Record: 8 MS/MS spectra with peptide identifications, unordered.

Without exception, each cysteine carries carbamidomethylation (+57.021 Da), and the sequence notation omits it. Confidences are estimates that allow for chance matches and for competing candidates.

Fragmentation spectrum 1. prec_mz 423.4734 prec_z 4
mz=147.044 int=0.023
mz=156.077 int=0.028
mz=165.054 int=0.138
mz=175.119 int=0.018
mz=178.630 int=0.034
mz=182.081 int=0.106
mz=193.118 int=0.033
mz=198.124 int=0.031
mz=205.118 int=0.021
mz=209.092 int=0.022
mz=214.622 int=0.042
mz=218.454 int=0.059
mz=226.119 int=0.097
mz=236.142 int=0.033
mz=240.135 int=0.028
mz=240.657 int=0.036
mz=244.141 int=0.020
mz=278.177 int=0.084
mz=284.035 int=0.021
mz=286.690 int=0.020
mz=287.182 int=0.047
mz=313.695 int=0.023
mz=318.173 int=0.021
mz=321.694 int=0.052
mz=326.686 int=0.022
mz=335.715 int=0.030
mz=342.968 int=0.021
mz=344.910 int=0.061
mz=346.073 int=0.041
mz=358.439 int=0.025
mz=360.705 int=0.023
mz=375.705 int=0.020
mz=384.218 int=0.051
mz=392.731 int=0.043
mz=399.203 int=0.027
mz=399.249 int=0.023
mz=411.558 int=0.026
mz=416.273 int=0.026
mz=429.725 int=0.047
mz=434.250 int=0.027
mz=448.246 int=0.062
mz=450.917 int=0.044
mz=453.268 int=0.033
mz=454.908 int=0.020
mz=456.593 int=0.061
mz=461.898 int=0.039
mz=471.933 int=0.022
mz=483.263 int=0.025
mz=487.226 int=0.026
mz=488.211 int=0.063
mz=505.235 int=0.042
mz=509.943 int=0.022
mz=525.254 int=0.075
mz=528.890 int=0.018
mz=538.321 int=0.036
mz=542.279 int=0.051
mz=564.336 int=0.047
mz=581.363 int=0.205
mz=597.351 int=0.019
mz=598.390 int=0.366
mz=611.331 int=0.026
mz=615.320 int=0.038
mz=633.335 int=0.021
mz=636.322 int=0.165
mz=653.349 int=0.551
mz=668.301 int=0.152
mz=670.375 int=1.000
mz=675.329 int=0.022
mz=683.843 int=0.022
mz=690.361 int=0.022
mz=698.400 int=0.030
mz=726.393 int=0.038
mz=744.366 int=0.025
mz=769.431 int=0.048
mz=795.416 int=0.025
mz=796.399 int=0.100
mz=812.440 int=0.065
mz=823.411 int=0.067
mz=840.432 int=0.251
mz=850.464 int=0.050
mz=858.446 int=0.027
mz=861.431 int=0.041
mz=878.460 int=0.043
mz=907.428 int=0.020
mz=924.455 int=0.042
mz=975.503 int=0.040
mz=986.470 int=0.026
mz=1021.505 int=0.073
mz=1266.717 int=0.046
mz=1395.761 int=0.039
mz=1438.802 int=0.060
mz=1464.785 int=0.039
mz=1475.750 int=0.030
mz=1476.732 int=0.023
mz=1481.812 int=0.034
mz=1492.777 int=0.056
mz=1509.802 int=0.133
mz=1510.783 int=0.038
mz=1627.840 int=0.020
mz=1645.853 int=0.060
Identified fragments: 670.38 is b5; 653.35 is b5-NH3; 668.30 is y5; 1509.80 is b12; 182.08 is y1; 796.40 is y6; 226.12 is b2-NH3; 278.18 is b4²⁺; 1021.51 is y8; 448.25 is b7²⁺; 1492.78 is b12-NH3; 384.22 is b6²⁺; 542.28 is NRRD internal; 1266.72 is b10; 878.46 is b7-NH3; 924.46 is y7; 1395.76 is b11; 726.39 is PQKSRE internal; 538.32 is b4-NH3; 1481.81 is a12; 487.23 is SREN internal; 399.25 is b3; 326.69 is b5-H2O²⁺; 244.14 is SR internal; 907.43 is y7-NH3; 375.71 is b6-NH3²⁺; 597.35 is PQKSR internal
Peptide matches:
1) KNRRDPQKSRENY (99%)
Neutral mass: 1689.864 Da
Order not fixed by the main ion series: K1-R3, S9-R10

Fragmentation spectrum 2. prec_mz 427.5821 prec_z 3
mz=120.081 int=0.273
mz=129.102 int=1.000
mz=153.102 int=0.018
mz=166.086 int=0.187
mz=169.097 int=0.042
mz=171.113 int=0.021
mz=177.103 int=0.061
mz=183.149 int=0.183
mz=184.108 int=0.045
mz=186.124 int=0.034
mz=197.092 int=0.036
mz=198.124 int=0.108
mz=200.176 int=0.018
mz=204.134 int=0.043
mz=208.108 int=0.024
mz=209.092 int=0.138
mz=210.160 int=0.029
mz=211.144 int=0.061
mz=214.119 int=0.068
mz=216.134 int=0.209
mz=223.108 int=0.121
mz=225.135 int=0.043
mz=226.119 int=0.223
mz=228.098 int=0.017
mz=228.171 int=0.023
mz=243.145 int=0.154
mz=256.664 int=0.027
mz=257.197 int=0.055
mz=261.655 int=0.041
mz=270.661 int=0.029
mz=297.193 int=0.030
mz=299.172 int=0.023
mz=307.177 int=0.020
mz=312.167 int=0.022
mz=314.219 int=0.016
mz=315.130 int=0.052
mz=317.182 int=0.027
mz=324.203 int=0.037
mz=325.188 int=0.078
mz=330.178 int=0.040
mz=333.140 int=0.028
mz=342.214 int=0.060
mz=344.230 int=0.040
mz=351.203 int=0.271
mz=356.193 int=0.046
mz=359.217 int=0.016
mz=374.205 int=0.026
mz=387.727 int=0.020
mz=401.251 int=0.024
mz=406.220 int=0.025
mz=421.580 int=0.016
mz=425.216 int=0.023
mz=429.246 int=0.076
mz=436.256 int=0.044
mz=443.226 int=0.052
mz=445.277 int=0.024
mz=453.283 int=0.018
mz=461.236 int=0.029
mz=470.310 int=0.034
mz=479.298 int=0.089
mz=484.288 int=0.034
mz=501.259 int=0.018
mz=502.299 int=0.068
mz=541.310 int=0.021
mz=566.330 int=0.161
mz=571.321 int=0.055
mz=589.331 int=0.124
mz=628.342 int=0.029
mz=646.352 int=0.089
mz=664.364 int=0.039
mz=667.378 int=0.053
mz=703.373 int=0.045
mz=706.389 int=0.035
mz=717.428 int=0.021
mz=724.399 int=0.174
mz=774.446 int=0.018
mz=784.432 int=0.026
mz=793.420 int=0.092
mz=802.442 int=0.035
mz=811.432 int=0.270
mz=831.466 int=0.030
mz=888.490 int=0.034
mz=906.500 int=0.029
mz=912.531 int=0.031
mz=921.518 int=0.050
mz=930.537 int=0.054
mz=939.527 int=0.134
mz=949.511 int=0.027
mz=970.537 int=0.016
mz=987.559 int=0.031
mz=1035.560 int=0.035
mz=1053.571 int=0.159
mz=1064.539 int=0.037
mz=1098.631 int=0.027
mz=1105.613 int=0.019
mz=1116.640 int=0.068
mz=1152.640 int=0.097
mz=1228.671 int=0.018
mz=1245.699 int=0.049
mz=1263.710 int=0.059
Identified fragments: 120.08 is imm F; 351.20 is y3; 811.43 is y8; 216.13 is KS internal; 166.09 is y1; 724.40 is y7; 566.33 is y5; 1053.57 is y10; 243.15 is NK internal; 939.53 is y9; 223.11 is y2; 198.12 is KS-H2O internal; 1152.64 is y11; 793.42 is y8-H2O; 479.30 is y4; 325.19 is b3-NH3; 429.25 is VNKS internal; 214.12 is VN internal; 211.14 is b2-NH3; 342.21 is b3; 257.20 is KK internal; 930.54 is b9; 667.38 is y6; 921.52 is y9-H2O; 344.23 is SKK internal; 330.18 is NKS internal; 324.20 is b3-H2O; 706.39 is y7-H2O; 1035.56 is y10-H2O; 802.44 is b8; 186.12 is KG internal; 470.31 is b4; 912.53 is b9-H2O; 210.16 is b2-H2O; 270.66 is b5-NH3²⁺; 333.14 is SGTS internal; 317.18 is TSK internal; 1098.63 is b11-NH3; 374.21 is KSGT internal; 784.43 is b8-H2O; 406.22 is y8²⁺; 401.25 is SKKG internal; 445.28 is TSKK internal; 299.17 is b6-NH3²⁺; 228.17 is b2; 312.17 is NKS-H2O internal; 200.18 is a2; 453.28 is b4-NH3; 774.45 is a8; 421.58 is precursor-H2O³⁺; 314.22 is a3
Peptide matches:
1) KVNKSGTSKKGF (99%)
Neutral mass: 1279.724 Da
Order not fixed by the main ion series: none

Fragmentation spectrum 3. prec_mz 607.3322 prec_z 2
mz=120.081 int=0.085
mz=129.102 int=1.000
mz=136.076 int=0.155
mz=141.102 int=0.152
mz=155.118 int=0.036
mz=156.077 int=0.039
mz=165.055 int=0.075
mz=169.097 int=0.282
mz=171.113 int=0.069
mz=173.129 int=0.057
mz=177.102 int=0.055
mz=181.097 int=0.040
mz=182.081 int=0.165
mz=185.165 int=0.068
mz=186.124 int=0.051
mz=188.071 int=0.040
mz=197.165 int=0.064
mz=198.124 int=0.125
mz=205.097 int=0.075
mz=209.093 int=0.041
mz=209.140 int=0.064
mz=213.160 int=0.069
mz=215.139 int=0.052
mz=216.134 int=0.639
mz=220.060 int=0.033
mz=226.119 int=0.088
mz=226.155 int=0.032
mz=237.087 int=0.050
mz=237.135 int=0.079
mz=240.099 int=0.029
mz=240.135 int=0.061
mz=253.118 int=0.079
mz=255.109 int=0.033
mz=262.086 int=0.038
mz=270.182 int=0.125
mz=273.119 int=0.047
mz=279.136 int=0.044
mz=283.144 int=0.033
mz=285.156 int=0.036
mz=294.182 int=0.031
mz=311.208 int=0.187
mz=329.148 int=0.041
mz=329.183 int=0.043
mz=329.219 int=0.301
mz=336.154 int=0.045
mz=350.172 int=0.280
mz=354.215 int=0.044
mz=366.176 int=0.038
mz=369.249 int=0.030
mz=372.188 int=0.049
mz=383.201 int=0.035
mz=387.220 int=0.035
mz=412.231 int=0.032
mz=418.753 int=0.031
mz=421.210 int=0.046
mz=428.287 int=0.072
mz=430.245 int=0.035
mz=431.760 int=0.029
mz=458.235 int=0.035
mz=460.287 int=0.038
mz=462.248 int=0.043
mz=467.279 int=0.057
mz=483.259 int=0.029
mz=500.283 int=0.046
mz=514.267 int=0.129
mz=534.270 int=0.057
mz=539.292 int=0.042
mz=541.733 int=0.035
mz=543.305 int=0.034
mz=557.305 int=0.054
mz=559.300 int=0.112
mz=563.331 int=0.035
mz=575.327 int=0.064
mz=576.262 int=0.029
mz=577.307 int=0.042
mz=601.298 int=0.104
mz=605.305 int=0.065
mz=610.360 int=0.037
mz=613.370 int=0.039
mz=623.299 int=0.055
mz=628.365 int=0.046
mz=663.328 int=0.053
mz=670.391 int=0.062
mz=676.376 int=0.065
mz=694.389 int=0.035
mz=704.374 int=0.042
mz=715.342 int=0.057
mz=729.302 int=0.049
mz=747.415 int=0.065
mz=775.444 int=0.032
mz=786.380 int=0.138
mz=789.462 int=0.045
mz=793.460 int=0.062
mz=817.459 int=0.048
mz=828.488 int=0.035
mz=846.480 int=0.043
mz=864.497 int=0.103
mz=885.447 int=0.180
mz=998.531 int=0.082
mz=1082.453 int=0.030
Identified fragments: 216.13 is b2; 329.22 is b3; 311.21 is b3-H2O; 885.45 is y8; 182.08 is y1; 136.08 is imm Y; 786.38 is y7; 514.27 is y4; 198.12 is b2-H2O; 601.30 is y5; 120.08 is imm F; 998.53 is y9; 428.29 is b4; 715.34 is y6; 372.19 is VANS internal; 273.12 is ANS internal; 329.15 is y2; 613.37 is b6; 285.16 is VAN internal; 828.49 is b8; 255.11 is ANS-H2O internal
Peptide matches:
1) SKIVANSKGFY (99%)
Neutral mass: 1212.650 Da
Order not fixed by the main ion series: S1-K2

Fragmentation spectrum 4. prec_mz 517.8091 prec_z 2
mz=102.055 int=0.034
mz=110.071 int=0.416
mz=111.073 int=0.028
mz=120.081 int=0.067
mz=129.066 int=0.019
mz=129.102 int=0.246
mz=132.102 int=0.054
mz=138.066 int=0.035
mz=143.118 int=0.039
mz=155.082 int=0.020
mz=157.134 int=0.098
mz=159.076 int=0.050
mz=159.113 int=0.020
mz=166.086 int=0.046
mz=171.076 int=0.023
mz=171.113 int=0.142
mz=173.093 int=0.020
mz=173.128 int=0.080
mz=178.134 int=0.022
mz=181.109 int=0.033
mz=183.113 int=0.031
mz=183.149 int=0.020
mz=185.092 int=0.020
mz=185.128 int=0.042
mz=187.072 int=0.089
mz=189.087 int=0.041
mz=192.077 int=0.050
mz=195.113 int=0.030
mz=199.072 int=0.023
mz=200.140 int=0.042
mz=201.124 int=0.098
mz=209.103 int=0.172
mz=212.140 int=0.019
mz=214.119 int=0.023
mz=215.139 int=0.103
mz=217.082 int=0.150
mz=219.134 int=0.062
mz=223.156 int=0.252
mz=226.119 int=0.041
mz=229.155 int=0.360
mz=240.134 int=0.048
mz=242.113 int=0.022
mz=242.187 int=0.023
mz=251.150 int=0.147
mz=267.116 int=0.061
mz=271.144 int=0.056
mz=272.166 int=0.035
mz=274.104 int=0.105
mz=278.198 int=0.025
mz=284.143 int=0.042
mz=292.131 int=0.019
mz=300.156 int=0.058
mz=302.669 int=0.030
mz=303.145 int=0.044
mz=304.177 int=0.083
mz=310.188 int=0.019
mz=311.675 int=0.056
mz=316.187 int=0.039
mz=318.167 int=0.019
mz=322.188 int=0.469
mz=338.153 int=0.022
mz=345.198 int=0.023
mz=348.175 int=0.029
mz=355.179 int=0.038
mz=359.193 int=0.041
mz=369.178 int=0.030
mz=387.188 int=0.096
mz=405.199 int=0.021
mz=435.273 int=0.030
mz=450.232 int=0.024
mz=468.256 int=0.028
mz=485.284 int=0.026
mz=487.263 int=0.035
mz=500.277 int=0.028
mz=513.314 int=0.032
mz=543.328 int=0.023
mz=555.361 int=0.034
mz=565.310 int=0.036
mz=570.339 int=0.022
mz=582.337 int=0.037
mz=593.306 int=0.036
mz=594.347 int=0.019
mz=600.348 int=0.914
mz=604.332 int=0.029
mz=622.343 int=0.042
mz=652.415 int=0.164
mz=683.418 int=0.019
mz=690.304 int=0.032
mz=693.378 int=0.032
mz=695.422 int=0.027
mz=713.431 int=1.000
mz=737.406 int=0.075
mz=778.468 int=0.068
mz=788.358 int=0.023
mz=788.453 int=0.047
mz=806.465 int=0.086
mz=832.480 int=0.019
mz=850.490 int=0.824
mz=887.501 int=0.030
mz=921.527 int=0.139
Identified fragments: 713.43 is y7; 600.35 is y6; 850.49 is y8; 322.19 is b3; 110.07 is imm H; 229.16 is y2; 223.16 is HI-CO internal; 209.10 is AH internal; 251.15 is HI internal; 171.11 is IG internal; 921.53 is y9; 157.13 is a2; 806.47 is b8; 304.18 is b3-H2O; 778.47 is a8; 132.10 is y1; 159.08 is AS internal; 788.45 is b8-H2O; 185.13 is b2; 143.12 is IG-CO internal; 316.19 is y3; 582.34 is y6-H2O; 272.17 is y5²⁺; 181.11 is AH-CO internal; 435.27 is b4; 111.07 is imm H iso1; 695.42 is y7-H2O; 543.33 is y5; 185.09 is SP internal; 832.48 is y8-H2O
Peptide matches:
1) LAHIGRASPL (99%)
Neutral mass: 1033.604 Da
Order not fixed by the main ion series: R6-A7

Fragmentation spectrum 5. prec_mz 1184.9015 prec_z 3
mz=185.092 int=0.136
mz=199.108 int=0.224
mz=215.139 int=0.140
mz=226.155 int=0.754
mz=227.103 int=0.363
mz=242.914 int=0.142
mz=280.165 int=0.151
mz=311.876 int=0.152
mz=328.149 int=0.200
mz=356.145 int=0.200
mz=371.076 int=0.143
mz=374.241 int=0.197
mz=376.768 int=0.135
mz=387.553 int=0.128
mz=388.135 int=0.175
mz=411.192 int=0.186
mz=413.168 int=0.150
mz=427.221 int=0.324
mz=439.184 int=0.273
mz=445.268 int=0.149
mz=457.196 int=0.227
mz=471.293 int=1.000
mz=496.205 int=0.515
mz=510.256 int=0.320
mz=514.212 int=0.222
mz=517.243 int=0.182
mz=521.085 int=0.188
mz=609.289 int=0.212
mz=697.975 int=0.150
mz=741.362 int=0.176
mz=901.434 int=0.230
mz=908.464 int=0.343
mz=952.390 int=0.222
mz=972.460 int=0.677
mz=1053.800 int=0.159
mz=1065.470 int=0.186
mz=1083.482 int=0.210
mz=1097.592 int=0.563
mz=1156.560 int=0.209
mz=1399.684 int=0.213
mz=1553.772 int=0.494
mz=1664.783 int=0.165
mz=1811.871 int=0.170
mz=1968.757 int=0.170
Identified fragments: 471.29 is y4; 972.46 is b9; 1097.59 is y10; 1553.77 is y14; 908.46 is b9-CH4SO; 427.22 is PSLE internal; 901.43 is b8; 457.20 is EPET internal; 199.11 is b2-NH3; 514.21 is PEEGT internal; 1156.56 is b11; 356.15 is EEP internal; 328.15 is PET internal; 374.24 is y3; 517.24 is b5; 741.36 is b14-H2O²⁺; 388.14 is EEE internal; 1811.87 is y16; 1664.78 is y15-H2O; 413.17 is PEEG internal
Peptide matches:
1) KSGPM[Oxidation]PTWAPSLETIEEEPETEPEEGTIPKNL (90%)
Neutral mass: 3551.683 Da
Order not fixed by the main ion series: K1-M5, P6-W8, P10-S11, L12-E16, P19-E22, P23-I28, K30-L32

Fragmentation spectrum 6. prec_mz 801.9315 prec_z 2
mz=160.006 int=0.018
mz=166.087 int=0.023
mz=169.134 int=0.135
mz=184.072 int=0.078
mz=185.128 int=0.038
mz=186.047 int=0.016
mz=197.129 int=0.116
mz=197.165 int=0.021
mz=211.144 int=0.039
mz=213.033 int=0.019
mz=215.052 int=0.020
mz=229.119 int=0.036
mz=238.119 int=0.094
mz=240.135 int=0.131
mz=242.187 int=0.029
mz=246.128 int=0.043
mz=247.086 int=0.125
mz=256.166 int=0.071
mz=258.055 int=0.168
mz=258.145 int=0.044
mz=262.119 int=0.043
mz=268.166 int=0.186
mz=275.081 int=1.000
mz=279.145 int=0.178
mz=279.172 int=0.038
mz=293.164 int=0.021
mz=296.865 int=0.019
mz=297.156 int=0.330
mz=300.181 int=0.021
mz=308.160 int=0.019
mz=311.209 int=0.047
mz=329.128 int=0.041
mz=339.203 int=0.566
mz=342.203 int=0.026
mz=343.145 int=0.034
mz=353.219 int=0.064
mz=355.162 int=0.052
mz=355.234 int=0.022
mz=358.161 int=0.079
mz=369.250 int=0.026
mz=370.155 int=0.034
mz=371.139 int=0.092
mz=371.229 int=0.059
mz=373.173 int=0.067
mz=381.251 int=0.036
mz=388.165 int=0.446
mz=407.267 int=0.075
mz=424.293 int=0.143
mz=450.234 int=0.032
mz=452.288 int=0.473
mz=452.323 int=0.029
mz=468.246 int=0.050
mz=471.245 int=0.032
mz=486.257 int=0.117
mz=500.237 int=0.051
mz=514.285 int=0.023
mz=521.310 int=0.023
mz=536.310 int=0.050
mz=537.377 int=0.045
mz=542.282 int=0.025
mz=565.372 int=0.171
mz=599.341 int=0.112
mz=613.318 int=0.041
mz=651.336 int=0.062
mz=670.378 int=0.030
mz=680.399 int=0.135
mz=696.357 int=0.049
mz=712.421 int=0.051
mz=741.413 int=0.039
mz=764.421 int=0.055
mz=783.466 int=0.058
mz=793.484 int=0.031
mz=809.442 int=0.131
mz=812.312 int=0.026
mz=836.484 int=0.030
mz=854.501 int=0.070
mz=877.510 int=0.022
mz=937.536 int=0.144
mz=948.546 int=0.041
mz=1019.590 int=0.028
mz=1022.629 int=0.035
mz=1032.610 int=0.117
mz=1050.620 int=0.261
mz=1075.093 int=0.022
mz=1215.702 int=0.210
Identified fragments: 275.08 is b2; 339.20 is PVAA internal; 452.29 is PVAAI internal; 388.17 is b3; 1215.70 is y11; 268.17 is PVA internal; 565.37 is PVAAII internal; 258.06 is b2-NH3; 247.09 is a2; 486.26 is IDEK internal; 371.14 is b3-NH3; 358.16 is IDE internal; 407.27 is y3; 256.17 is AAI internal; 373.17 is DEK internal; 353.22 is EKI-H2O internal; 651.34 is y5; 371.23 is EKI internal; 764.42 is y6; 355.16 is DEK-H2O internal; 536.31 is y4; 948.55 is y8; 279.17 is y2; 381.25 is LPVA internal; 370.16 is b3-H2O; 471.25 is IIDE internal; 342.20 is IID internal; 369.25 is AAII internal; 166.09 is y1; 355.23 is VAAI internal; 877.51 is y7
Peptide matches:
1) NCLPVAAIIDEKIF (99%)
Neutral mass: 1601.848 Da
Order not fixed by the main ion series: N1-C2, P4-A6

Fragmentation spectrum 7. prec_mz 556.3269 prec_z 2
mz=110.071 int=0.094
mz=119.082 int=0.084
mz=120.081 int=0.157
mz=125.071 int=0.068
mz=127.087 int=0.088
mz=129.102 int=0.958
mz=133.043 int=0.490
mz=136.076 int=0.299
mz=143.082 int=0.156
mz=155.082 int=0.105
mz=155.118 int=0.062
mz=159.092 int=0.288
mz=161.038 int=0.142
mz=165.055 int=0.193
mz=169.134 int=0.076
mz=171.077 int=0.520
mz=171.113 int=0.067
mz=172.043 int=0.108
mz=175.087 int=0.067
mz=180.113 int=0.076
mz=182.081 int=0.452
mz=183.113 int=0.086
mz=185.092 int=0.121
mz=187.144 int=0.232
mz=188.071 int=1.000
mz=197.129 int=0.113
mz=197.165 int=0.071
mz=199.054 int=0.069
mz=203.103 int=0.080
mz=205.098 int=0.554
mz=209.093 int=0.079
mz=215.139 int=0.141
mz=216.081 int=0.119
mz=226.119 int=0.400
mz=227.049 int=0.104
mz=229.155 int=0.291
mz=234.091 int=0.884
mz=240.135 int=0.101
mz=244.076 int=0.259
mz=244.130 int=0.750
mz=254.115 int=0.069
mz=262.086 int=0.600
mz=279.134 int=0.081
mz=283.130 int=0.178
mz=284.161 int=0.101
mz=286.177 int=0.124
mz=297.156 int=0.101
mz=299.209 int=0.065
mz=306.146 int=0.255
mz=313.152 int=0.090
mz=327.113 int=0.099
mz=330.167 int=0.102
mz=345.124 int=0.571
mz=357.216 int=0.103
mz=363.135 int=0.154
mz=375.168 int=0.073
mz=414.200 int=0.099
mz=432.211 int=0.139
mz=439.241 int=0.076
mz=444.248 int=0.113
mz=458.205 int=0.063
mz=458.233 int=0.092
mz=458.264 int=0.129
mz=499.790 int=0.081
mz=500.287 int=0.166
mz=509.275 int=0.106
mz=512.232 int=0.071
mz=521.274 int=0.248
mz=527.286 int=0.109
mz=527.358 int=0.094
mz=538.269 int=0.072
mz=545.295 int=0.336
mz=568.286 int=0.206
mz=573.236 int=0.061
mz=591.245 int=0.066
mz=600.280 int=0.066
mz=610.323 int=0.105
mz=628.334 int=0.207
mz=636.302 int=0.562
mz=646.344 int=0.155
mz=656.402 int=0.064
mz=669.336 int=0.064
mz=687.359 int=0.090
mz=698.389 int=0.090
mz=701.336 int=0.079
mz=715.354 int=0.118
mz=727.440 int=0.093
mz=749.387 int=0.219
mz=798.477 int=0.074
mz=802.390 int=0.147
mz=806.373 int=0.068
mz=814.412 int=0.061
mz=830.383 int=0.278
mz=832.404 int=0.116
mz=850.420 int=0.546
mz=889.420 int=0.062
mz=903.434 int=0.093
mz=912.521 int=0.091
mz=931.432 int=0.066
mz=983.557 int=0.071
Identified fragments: 229.16 is y2; 286.18 is y3; 297.16 is b3-NH3; 527.36 is y5; 727.44 is y7; 912.52 is y9; 183.11 is b2-NH3; 798.48 is y8; 983.56 is y10; 656.40 is y6
Peptide matches:
1) KANAAEKLGPL (90%)
Neutral mass: 1110.639 Da
Order not fixed by the main ion series: K7-L8, P10-L11

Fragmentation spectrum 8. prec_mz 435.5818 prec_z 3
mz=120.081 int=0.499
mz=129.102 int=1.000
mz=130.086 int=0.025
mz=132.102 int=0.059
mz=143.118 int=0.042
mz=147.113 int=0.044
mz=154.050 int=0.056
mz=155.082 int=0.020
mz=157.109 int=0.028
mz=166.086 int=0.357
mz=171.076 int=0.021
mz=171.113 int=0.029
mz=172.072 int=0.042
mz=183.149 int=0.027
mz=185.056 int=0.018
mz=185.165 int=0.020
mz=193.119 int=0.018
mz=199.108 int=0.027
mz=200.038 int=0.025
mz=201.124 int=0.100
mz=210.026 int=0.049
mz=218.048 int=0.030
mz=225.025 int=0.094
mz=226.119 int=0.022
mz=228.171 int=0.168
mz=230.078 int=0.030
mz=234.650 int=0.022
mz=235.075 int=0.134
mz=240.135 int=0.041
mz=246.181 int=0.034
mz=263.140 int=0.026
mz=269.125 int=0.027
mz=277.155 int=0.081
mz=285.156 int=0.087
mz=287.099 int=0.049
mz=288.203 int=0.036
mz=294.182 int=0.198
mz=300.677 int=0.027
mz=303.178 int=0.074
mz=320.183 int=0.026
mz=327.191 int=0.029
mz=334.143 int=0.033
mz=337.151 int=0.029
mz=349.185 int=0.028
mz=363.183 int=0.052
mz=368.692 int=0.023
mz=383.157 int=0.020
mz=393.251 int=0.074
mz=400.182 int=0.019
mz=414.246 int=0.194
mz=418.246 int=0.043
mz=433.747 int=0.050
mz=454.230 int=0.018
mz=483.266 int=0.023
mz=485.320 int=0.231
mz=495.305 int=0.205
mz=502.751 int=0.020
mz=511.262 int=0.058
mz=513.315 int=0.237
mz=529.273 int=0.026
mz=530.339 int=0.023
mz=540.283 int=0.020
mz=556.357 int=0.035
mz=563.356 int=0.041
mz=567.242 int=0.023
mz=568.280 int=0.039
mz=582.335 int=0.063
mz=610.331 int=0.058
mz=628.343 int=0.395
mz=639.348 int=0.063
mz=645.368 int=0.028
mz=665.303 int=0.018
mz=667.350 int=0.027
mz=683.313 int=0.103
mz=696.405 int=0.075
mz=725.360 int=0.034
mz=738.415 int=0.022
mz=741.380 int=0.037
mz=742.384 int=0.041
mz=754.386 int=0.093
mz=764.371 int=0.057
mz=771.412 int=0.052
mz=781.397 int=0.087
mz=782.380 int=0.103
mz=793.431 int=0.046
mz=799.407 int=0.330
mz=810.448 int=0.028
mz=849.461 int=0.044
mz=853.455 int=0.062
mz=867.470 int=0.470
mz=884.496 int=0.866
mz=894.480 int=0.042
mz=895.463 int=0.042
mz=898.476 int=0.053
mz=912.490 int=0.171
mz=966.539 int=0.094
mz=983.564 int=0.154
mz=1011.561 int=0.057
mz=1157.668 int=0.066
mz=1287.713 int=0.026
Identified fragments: 884.50 is a8; 120.08 is imm F; 628.34 is b5; 166.09 is y1; 799.41 is b7; 513.32 is b4; 485.32 is a4; 495.31 is b4-H2O; 294.18 is y2; 414.25 is b3; 912.49 is b8; 983.56 is a9; 782.38 is b7-NH3; 781.40 is b7-H2O; 285.16 is NGI internal; 277.16 is y2-NH3; 393.25 is y3; 610.33 is b5-H2O; 1011.56 is b9; 771.41 is a7; 363.18 is b6-NH3²⁺; 287.10 is DNG internal; 894.48 is b8-H2O; 895.46 is b8-NH3; 742.38 is b6; 563.36 is y5; 725.36 is b6-NH3; 269.13 is b2-NH3; 400.18 is DNGI internal
Peptide matches:
1) REKVDNGIVKF (99%)
Neutral mass: 1303.724 Da
Order not fixed by the main ion series: R1-K3

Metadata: Species: Caenorhabditis elegans. The proteins underwent chymotrypsin digestion.